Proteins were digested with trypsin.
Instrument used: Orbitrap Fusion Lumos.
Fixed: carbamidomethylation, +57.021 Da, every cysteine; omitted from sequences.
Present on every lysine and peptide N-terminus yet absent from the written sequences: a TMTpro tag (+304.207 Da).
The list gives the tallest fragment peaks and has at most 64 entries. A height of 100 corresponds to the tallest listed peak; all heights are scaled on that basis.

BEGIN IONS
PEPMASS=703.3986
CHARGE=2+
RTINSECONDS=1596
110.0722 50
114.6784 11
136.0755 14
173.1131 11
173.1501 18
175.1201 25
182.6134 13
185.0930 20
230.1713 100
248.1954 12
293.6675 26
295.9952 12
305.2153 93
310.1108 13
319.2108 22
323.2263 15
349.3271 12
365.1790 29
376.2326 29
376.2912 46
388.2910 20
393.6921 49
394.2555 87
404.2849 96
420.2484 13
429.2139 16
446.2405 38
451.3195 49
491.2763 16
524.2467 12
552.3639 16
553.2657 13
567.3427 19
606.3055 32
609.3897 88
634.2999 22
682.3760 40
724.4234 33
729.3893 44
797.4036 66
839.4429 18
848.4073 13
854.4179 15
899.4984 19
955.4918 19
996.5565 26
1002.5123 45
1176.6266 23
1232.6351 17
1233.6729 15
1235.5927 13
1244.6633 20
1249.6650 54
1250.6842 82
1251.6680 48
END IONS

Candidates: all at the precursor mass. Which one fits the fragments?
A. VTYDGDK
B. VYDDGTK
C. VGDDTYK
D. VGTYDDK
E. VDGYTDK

B - VYDDGTK. The number of matched b and y ions is 3 for A, 11 for B, 3 for C, 3 for D and 3 for E.

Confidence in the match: high
Peak assignments:
ion	m/z
y_1	451.32
y_2	552.36
y_3	609.39
y_4	724.42
y_5	839.44
y_6	1002.51
b_1	404.28
b_2	567.34
b_3	682.38
b_4	797.40
b_5	854.42
a_1	376.29
imm(Y)	136.08
tag ion	305.22